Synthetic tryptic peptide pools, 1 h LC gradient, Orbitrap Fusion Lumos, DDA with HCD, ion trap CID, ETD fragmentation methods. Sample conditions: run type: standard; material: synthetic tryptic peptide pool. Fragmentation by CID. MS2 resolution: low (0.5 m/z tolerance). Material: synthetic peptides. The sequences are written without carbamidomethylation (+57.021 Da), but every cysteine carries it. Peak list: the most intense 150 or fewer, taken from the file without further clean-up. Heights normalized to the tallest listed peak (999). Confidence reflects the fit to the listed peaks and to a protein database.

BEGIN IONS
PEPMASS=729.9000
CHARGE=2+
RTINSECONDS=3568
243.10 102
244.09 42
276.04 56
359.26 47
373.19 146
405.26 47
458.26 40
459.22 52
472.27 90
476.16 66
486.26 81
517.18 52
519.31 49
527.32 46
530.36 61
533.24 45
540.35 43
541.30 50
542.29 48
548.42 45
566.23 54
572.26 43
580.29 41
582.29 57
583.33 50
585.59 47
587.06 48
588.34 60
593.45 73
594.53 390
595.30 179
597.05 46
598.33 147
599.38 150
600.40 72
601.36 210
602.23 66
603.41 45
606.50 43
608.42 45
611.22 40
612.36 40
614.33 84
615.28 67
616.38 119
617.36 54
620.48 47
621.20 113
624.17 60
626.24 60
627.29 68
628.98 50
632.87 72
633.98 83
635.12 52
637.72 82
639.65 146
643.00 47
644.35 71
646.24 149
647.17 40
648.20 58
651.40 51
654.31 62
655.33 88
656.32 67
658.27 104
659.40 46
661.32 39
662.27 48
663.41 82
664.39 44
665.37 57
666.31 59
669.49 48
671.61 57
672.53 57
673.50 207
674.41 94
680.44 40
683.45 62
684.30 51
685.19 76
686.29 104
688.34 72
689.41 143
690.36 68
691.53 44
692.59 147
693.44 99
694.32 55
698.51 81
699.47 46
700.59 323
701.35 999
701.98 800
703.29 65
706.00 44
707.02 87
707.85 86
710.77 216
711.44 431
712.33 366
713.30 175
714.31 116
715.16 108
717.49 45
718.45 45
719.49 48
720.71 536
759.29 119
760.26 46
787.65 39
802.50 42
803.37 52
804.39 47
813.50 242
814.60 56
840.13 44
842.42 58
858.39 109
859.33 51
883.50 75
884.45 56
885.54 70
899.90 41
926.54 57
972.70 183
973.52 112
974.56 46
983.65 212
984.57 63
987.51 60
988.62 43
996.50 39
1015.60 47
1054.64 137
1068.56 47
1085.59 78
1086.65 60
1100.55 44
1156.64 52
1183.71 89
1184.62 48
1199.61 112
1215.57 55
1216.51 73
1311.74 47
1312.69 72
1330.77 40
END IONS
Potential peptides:
#1 DCEAGLLVELVLK (confident)
Modified residues: only the fixed ones
Molecular formula: C64H111N15O21S
Calculated mass: 1457.7800 Da
Precursor error: +3.8 ppm
Bond coverage: 11 of 12
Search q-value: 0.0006
Cleavage: one end was not made by the enzyme
Residues whose order the peaks leave open: D1-C2
Ions assigned:
| m/z | ion |
|---|---|
| 243.10 | y2-NH3 |
| 276.04 | b2 |
| 359.26 | y3 |
| 472.27 | y4 |
| 476.16 | b4 |
| 601.36 | y5 |
| 602.23 | y5 iso1 |
| 646.24 | b6 |
| 647.17 | b6 iso1 |
| 683.45 | y6-NH3 |
| 700.59 | y6 |
| 720.71 | p-H2O 2+ |
| 759.29 | b7 |
| 760.26 | b7 iso1 |
| 813.50 | y7 |
| 814.60 | y7 iso1 |
| 858.39 | b8 |
| 859.33 | b8 iso1 |
| 926.54 | y8 |
| 983.65 | y9 |
| 984.57 | y9 iso1 |
| 1054.64 | y10 |
| 1100.55 | b10 |
| 1183.71 | y11 |
| 1184.62 | y11 iso1 |
| 1199.61 | b11 |
| 1312.69 | b12 |